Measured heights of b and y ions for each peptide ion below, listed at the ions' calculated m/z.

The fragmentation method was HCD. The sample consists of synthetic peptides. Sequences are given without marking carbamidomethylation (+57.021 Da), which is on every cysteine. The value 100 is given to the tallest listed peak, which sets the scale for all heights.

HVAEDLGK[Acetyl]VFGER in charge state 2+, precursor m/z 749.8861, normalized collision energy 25
175.119	4	y1
237.135	62	b2
308.172	4	b3
361.183	3	y3
437.214	4	b4
508.251	4	y4
552.241	8	b5
607.320	4	y5
665.325	3	b6
834.447	11	y7
892.452	4	b8
947.531	15	y8
991.521	3	b9
1062.558	11	y9
1191.600	12	y10
1262.638	100	y11
1361.706	14	y12

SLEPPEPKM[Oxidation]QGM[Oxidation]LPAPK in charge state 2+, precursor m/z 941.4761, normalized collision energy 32
147.113	4	y1
201.123	24	b2
244.166	63	y2
315.203	3	y3
330.166	9	b3
412.255	30	y4
427.219	3	b4
525.340	4	y5
605.792	1	b11++
615.323	9	y11++
653.314	4	b6
728.370	6	y13++
729.396	3	y7
776.897	100	y14++
841.418	3	y15++
857.455	1	y8
878.462	1	b8
1004.490	3	y9
1229.638	14	y11
1358.681	1	y12
1455.733	7	y13
1470.697	1	b13
1552.786	4	y14

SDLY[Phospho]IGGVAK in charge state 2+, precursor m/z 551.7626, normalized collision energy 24
147.113	8	y1
203.066	23	b2
218.150	10	y2
316.150	19	b3
374.240	5	y4
431.261	32	y5
450.733	100	y8++
508.247	13	y9++
544.345	64	y6
559.180	32	b4
672.264	7	b5
786.307	2	b7
787.375	74	y7
885.375	2	b8
900.459	36	y8
956.412	2	b9
1015.486	2	y9

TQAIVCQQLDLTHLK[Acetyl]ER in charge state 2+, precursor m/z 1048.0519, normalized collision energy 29
175.119	6	y1
230.114	43	b2
301.151	100	b3
304.162	16	y2
414.235	32	b4
474.267	23	y3
513.303	17	b5
587.351	13	y4
724.410	34	y5
791.904	28	y12++
801.392	6	b7
825.458	34	y6
841.438	31	y13++
897.980	15	y14++
929.451	5	b8
933.499	38	y15++
938.542	42	y7
1053.569	38	y8
1157.562	5	b10
1166.653	38	y9
1294.711	33	y10
1422.770	25	y11
1582.801	68	y12
1681.869	39	y13

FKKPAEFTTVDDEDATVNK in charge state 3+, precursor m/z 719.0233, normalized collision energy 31
147.113	21	y1
261.156	33	y2
276.171	20	b2
351.203	4	b6++
360.224	22	y3
404.266	4	b3
424.737	4	b7++
461.272	22	y4
475.261	13	b8++
525.785	18	b9++
532.309	23	y5
575.319	6	b10++
632.832	6	b11++
647.336	19	y6
776.378	22	y7
812.380	5	b14++
847.899	5	b15++
848.466	12	b7
891.405	34	y8
898.423	5	b16++
940.450	23	y17++
949.514	11	b8
1006.432	100	y9
1050.562	18	b9
1105.501	33	y10
1206.548	20	y11
1307.596	7	y12

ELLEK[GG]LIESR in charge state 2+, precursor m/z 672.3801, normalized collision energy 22
175.119	11	y1
243.134	35	b2
262.151	55	y2
356.218	17	b3
391.194	78	y3
430.253	4	y6++
485.261	16	b4
494.775	20	y7++
504.278	46	y4
551.317	100	y8++
607.859	12	y9++
617.362	48	y5
727.398	18	b5
840.483	18	b6
859.500	30	y6
953.567	26	b7
988.542	32	y7
1082.609	19	b8
1101.626	18	y8
1169.641	4	b9

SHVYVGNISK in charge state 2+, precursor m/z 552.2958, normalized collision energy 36
147.113	7	y1
225.098	100	b2
234.145	19	y2
324.167	34	b3
347.229	5	y3
461.272	3	y4
487.230	8	b4
508.780	4	y9++
518.293	13	y5
586.298	5	b5
617.362	8	y6
643.320	4	b6
757.363	8	b7
780.425	17	y7
870.447	1	b8
879.493	13	y8

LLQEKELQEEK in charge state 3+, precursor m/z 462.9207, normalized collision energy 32
147.113	47	y1
227.175	37	b2
276.155	50	y2
388.195	5	y6++
405.198	26	y3
452.243	21	y7++
516.764	16	y8++
533.257	29	y4
580.793	32	y9++
637.335	100	y10++
646.341	47	y5
741.414	8	b6
775.383	50	y6
903.478	39	y7
1032.521	32	y8